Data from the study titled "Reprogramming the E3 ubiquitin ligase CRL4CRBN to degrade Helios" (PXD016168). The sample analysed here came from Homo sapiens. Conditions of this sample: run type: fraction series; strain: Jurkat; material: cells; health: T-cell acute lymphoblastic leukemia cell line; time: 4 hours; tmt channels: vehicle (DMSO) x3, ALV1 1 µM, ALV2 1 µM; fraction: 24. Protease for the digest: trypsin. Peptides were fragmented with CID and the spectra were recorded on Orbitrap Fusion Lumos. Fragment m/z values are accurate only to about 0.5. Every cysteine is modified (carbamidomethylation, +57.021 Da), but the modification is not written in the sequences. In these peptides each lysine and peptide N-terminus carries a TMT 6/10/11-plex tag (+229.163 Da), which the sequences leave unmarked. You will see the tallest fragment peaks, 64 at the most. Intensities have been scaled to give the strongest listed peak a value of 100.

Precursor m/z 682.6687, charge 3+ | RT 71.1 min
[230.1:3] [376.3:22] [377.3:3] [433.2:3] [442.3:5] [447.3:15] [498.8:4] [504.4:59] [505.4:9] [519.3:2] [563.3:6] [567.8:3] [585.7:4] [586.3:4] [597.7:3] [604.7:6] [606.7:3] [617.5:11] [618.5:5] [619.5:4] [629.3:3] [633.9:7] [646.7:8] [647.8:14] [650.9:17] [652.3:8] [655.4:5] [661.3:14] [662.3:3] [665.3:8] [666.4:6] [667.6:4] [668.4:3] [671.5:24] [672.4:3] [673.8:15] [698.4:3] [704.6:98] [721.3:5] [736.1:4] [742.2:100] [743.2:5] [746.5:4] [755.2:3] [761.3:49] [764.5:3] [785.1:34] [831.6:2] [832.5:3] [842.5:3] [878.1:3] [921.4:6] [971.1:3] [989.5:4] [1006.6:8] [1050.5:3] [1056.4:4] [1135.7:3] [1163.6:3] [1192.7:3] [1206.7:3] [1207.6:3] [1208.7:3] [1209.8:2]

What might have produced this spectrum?
GPM(+15.99)HSQLESLSDSWAR (99%)

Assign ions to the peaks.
[(519.3, "y4"), (563.3, "b8(2+)"), (721.3, "y6"), (764.5, "b12(2+)"), (921.4, "y8"), (1050.5, "y9"), (1163.6, "y10")]